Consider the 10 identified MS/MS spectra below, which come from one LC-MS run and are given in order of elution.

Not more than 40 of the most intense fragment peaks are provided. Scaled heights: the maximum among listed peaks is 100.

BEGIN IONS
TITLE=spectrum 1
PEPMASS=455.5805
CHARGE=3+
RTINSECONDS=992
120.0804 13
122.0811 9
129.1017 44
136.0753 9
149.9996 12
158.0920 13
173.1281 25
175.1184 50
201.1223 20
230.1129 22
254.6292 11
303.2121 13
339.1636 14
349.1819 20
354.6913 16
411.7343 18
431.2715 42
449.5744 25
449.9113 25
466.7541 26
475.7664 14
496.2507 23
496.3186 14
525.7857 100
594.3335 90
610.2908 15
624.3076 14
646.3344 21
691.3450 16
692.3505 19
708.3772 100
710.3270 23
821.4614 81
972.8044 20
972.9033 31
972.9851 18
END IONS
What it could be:
1. QSVTQLNYQKR [confident]
Theoretical neutral mass: 1363.7208 Da; Precursor mass error: -0.8 ppm; Order not shown by the fragments: Q1-V3, T4-Q5
Marked peaks: 136.0753 is Imm-Y, 158.0920 is y1-NH3+, 173.1281 is internal VT-CO, 175.1184 is y1+, 201.1223 is internal VT, 230.1129 is internal TQ, 303.2121 is y2+, 354.6913 is y5++, 431.2715 is y3+, 449.5744 is parent-H2O+++, 449.9113 is parent-H2O+++ 13C, 466.7541 is y7-NH3++, 525.7857 is y8++, 594.3335 is y4+, 691.3450 is y5-NH3+, 708.3772 is y5+, 821.4614 is y6+

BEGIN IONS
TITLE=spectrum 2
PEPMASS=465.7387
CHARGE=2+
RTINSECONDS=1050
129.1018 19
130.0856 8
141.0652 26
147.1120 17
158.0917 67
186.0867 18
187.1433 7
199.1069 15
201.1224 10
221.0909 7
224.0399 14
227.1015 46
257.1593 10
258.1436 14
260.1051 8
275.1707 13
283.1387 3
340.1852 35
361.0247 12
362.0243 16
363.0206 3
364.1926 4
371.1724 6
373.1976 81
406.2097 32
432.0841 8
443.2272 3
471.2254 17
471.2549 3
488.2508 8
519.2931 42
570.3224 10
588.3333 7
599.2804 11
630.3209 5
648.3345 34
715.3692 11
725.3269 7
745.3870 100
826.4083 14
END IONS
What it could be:
1. NAPEIMQK [confident]
Theoretical neutral mass: 929.4641 Da; Precursor mass error: -1.3 ppm; Order not shown by the fragments: N1-A2
Marked peaks: 129.1018 is y1-H2O+, 130.0856 is y1-NH3+, 147.1120 is y1+, 158.0917 is a2+, 186.0867 is b2+, 199.1069 is internal PE-CO, 227.1015 is internal PE, 257.1593 is y2-H2O+, 258.1436 is y2-NH3+, 260.1051 is internal MQ, 275.1707 is y2+, 283.1387 is b3+, 340.1852 is internal PEI, 364.1926 is y6-H2O++, 373.1976 is y6++, 406.2097 is y3+, 471.2254 is internal PEIM, 519.2931 is y4+, 599.2804 is internal PEIMQ, 630.3209 is y5-H2O+, 648.3345 is y5+, 745.3870 is y6+

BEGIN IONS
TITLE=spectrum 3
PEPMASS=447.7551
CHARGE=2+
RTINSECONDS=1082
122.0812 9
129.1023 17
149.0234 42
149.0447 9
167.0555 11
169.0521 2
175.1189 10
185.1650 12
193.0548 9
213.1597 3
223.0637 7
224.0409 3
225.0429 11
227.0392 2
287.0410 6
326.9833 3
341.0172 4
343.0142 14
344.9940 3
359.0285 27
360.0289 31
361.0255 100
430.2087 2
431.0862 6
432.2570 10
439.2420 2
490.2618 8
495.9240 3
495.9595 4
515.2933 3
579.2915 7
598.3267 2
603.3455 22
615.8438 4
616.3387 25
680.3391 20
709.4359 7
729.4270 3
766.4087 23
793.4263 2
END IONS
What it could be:
1. KYISLDR [probable]
Theoretical neutral mass: 893.4971 Da; Precursor mass error: -1.6 ppm; Order not shown by the fragments: S4-D6
Marked peaks: 175.1189 is y1+, 439.2420 is parent-NH3++, 490.2618 is y4+, 603.3455 is y5+, 766.4087 is y6+

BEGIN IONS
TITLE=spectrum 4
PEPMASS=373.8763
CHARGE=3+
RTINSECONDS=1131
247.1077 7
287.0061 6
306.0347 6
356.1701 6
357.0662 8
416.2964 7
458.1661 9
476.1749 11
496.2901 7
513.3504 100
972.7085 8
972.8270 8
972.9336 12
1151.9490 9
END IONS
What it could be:
1. QYDSIPIKR [probable]
Theoretical neutral mass: 1118.6084 Da; Precursor mass error: -1.2 ppm; Order not shown by the fragments: Y2-I5, I7-R9
Marked peaks: 416.2964 is y3+, 476.1749 is b4-H2O+, 496.2901 is y8++, 513.3504 is y4+

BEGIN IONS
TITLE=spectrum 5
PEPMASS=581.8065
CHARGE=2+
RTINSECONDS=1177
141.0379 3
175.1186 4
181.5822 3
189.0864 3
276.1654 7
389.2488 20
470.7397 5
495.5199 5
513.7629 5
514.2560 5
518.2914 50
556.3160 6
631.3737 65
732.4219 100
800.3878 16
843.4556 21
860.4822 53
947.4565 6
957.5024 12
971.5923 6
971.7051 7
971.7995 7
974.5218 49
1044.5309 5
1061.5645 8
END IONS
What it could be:
1. TSNQTLELTR [confident]
Theoretical neutral mass: 1161.5990 Da; Precursor mass error: -0.4 ppm; Order not shown by the fragments: T1-S2
Marked peaks: 175.1186 is y1+, 189.0864 is b2+, 276.1654 is y2+, 389.2488 is y3+, 518.2914 is y4+, 631.3737 is y5+, 732.4219 is y6+, 843.4556 is y7-NH3+, 860.4822 is y7+, 957.5024 is y8-NH3+, 974.5218 is y8+, 1044.5309 is y9-NH3+

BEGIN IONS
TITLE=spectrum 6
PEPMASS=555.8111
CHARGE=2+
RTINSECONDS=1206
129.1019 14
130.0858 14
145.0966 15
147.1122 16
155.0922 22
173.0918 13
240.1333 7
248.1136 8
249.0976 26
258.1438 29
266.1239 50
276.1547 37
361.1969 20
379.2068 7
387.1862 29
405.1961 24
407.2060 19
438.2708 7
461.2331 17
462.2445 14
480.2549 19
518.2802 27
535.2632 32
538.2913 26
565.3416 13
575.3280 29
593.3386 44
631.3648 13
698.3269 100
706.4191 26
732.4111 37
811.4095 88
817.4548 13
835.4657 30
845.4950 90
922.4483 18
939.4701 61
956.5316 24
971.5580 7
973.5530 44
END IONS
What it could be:
1. HQLTIIEEK [confident]
Theoretical neutral mass: 1109.6081 Da; Precursor mass error: -0.4 ppm; Order not shown by the fragments: none
Marked peaks: 129.1019 is y1-H2O+, 130.0858 is y1-NH3+, 147.1122 is y1+, 248.1136 is b2-H2O+, 249.0976 is b2-NH3+, 258.1438 is y2-H2O+, 266.1239 is b2+, 276.1547 is y2+, 361.1969 is b3-H2O+, 379.2068 is b3+, 387.1862 is y3-H2O+, 405.1961 is y3+, 462.2445 is b4-H2O+, 480.2549 is b4+, 518.2802 is y4+, 565.3416 is a5+, 575.3280 is b5-H2O+, 593.3386 is b5+, 631.3648 is y5+, 706.4191 is b6+, 732.4111 is y6+, 817.4548 is b7-H2O+, 835.4657 is b7+, 845.4950 is y7+, 956.5316 is y8-NH3+, 973.5530 is y8+

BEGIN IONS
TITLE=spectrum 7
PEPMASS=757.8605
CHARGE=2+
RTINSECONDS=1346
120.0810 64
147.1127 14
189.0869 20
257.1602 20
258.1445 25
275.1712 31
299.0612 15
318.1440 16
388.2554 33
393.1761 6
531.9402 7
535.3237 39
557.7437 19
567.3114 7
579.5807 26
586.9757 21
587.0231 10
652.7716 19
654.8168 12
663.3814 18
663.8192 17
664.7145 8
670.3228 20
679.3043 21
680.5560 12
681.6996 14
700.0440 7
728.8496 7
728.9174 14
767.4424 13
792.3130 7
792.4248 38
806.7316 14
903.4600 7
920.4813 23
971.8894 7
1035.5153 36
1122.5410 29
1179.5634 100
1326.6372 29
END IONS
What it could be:
1. STFGSDQEQFIQK [confident]
Theoretical neutral mass: 1513.7049 Da; Precursor mass error: +1.0 ppm; Order not shown by the fragments: S1-T2
Marked peaks: 120.0810 is Imm-F, 147.1127 is y1+, 189.0869 is b2+, 257.1602 is y2-H2O+, 258.1445 is y2-NH3+, 275.1712 is y2+, 318.1440 is b3-H2O+, 388.2554 is y3+, 393.1761 is b4+, 535.3237 is y4+, 654.8168 is y11-H2O++, 663.3814 is y5+, 663.8192 is y11++, 792.4248 is y6+, 903.4600 is y7-NH3+, 920.4813 is y7+, 1035.5153 is y8+, 1122.5410 is y9+, 1179.5634 is y10+, 1326.6372 is y11+

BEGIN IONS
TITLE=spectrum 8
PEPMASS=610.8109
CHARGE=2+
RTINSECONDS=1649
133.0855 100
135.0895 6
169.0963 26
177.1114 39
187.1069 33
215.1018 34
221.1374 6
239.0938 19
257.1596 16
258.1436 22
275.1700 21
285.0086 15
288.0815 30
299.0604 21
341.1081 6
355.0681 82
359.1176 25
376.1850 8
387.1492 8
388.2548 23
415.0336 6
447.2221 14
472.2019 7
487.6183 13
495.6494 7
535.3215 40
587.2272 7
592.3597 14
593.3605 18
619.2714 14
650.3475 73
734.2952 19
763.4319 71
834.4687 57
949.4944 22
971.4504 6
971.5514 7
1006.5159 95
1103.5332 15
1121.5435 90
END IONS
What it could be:
1. VDGDALDFIQK [confident]
Theoretical neutral mass: 1219.6085 Da; Precursor mass error: -1.0 ppm; Order not shown by the fragments: Q10-K11
Marked peaks: 187.1069 is a2+, 215.1018 is b2+, 257.1596 is y2-H2O+, 258.1436 is y2-NH3+, 275.1700 is y2+, 288.0815 is internal DGD, 359.1176 is internal DGDA, 376.1850 is internal LDF, 387.1492 is b4+, 388.2548 is y3+, 447.2221 is internal ALDF, 535.3215 is y4+, 650.3475 is y5+, 763.4319 is y6+, 834.4687 is y7+, 949.4944 is y8+, 1006.5159 is y9+, 1103.5332 is y10-H2O+, 1121.5435 is y10+

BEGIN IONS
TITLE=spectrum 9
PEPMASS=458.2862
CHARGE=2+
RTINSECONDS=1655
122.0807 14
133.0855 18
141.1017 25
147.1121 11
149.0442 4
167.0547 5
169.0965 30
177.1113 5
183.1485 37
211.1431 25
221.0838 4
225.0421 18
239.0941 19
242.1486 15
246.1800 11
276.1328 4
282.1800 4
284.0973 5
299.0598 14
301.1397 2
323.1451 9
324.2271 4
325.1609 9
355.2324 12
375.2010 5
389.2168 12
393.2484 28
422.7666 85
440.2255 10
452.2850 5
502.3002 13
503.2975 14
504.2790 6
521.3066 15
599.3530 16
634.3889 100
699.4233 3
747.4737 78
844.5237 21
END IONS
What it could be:
1. APIIQFVK [confident]
Theoretical neutral mass: 914.5589 Da; Precursor mass error: -1.2 ppm; Order not shown by the fragments: none
Marked peaks: 141.1017 is a2+, 147.1121 is y1+, 169.0965 is b2+, 183.1485 is internal PI-CO, 211.1431 is internal PI, 242.1486 is internal IQ, 246.1800 is y2+, 276.1328 is internal QF, 282.1800 is b3+, 324.2271 is internal PII, 355.2324 is internal IIQ, 375.2010 is internal QFV, 389.2168 is internal IQF, 393.2484 is y3+, 422.7666 is y7++, 452.2850 is internal PIIQ, 502.3002 is internal IIQF, 503.2975 is y4-H2O+, 504.2790 is y4-NH3+, 521.3066 is y4+, 599.3530 is internal PIIQF, 634.3889 is y5+, 747.4737 is y6+, 844.5237 is y7+

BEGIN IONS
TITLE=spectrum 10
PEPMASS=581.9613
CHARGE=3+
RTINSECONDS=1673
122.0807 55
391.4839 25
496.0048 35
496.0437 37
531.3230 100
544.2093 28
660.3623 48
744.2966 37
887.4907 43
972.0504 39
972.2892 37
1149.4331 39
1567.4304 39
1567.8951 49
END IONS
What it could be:
1. AQEM[Oxidation]NPGINIEALTAR [probable]
Theoretical neutral mass: 1742.8621 Da; Precursor mass error: -0.0 ppm; Order not shown by the fragments: A1-G7, N9-I10, A12-R16
Marked peaks: 531.3230 is y5+, 660.3623 is y6+, 744.2966 is b7+, 887.4907 is y8+

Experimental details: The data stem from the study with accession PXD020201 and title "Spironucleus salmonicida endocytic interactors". The sample material stems from Spironucleus salmonicida. Sample details: extract: native anti-HA co-immunoprecipitation eluate. The protein sample was treated with trypsin for digestion. The instrument was Orbitrap Fusion Lumos.